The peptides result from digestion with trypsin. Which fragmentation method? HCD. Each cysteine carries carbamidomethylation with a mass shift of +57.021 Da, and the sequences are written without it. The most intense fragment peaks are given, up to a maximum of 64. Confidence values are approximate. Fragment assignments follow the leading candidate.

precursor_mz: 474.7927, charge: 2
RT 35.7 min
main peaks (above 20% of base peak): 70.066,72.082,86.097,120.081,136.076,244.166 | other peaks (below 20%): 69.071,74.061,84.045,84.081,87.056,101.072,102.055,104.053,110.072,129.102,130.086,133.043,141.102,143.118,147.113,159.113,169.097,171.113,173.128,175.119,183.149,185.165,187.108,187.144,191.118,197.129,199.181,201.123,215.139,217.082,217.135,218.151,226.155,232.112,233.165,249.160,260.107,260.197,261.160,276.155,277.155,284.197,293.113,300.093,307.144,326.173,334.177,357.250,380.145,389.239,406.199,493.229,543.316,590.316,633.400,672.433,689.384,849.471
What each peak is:
- y1, 147.11
- y2, 276.16
- y3, 389.24
- y6, 672.43
- b2, 277.16
- y1-H2O, 129.10
- y1-NH3, 130.09
- a2, 249.16
- int AV-CO, 143.12
- int AV, 171.11
- int AVI, 284.20
- int YAV, 334.18
- Imm-V, 72.08
- Imm-E-H2O, 84.05
- Imm-K-NH3, 84.08
- Imm-L/I, 86.10
- Imm-E, 102.06
- Imm-Y, 136.08
Likeliest peptide: IYAVIIEK
P(correct): 95%
Modifications: none; Calculated mass: 947.5692 Da; Precursor mass error: +1.8 ppm; Matched intensity: 52%; Backbone bonds with an ion: 4 of 7; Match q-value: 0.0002; Order taken from the database: I1-Y2, A3-I5